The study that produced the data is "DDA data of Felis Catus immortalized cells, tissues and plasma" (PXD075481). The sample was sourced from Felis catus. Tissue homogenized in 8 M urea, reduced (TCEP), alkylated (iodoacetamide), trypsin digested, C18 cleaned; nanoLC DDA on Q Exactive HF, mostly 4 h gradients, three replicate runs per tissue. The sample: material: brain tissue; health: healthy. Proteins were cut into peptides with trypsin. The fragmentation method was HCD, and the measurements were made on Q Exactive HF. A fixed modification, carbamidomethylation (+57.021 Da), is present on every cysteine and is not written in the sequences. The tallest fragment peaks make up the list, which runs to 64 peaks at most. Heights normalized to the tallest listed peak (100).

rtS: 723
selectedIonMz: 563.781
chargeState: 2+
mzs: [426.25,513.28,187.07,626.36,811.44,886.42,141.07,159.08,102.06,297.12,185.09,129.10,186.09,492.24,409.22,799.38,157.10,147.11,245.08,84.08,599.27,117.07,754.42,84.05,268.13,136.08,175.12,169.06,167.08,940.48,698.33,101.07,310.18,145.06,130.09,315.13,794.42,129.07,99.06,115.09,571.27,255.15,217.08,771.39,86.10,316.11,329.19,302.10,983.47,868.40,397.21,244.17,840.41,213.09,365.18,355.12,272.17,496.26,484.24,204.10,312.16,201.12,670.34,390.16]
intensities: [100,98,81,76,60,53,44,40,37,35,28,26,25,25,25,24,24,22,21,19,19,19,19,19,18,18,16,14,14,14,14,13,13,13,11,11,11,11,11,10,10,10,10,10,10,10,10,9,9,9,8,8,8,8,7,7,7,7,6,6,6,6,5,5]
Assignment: ADEGQLSPGPR (confidence 99%)
Elemental formula: C46H75N15O18
Matched intensity: 65%
Backbone bonds with an ion: 9 of 10
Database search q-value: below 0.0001
From protein: Plectin (PYGM, A0ABI7VTX6)
Observed mass: 1125.547 Da
Residues the ladder does not order: A1-D2
Annotation:
- 84.05: Imm-E-18
- 86.10: Imm-L/I
- 101.07: Imm-Q
- 102.06: Imm-E
- 157.10: int. SP-28
- 159.08: a2
- 167.08: int. SP-18
- 169.06: b2-18
- 175.12: y1
- 185.09: int. SP
- 186.09: int. GQ
- 187.07: b2
- 201.12: int. LS
- 217.08: int. DE-28
- 245.08: int. DE
- 255.15: y2-17
- 272.17: y2
- 297.12: int. EGQ-18
- 302.10: int. DEG
- 312.16: y3-17
- 315.13: int. EGQ
- 316.11: b3
- 329.19: y3
- 355.12: b4-18
- 409.22: y4-17
- 426.25: y4
- 496.26: y5-17
- 513.28: y5
- 626.36: y6
- 754.42: y7
- 794.42: y8-17
- 811.44: y8
- 940.48: y9